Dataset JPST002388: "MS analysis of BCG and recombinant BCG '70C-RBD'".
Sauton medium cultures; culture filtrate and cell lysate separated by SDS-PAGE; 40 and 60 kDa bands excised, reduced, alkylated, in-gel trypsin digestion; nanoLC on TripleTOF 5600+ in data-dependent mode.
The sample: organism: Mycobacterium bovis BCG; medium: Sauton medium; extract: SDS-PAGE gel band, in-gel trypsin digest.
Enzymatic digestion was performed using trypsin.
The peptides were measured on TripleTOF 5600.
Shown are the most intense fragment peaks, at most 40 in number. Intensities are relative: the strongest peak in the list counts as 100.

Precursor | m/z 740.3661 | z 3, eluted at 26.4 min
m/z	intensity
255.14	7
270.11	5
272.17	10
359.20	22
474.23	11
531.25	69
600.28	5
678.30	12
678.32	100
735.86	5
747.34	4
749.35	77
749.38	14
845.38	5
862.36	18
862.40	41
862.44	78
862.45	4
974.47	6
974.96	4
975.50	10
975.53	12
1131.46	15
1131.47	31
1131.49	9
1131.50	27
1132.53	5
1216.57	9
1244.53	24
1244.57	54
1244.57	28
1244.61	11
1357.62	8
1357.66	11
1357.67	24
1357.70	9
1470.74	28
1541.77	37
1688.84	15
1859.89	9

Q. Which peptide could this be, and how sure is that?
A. RGEAWFDPDGLILAFGDSPR, probability 0.99

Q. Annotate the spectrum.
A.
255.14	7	y2-17
270.11	5	internal PDG
272.17	10	y2
359.20	22	y3
474.23	11	y4
531.25	69	y5
600.28	5	b5
678.30	12	none
678.32	100	y6
735.86	5	b13(2+)
747.34	4	b6
749.35	77	y7
749.38	14	none
845.38	5	b7-17
862.36	18	none
862.40	41	b7
862.44	78	none
862.45	4	y8
974.47	6	b18(2+)
974.96	4	b18(2+) isotope
975.50	10	none
975.53	12	y9
1131.46	15	none
1131.47	31	none
1131.49	9	b10
1131.50	27	none
1132.53	5	none
1216.57	9	a11
1244.53	24	none
1244.57	54	none
1244.57	28	b11
1244.61	11	none
1357.62	8	none
1357.66	11	b12
1357.67	24	none
1357.70	9	y13
1470.74	28	b13
1541.77	37	b14
1688.84	15	b15
1859.89	9	y17-17

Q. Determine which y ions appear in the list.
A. y2, y3, y4, y5, y6, y7, y8, y9 and y13.

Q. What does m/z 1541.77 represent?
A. The signal at m/z 1541.77 corresponds to b14, namely the first 14 residues (RGEAWFDPDGLILA), charge 1+.

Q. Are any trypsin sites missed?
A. Yes: after R1 (1 in all).

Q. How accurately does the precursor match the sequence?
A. Theoretical m/z = 740.3675, thus error = -1.9 ppm.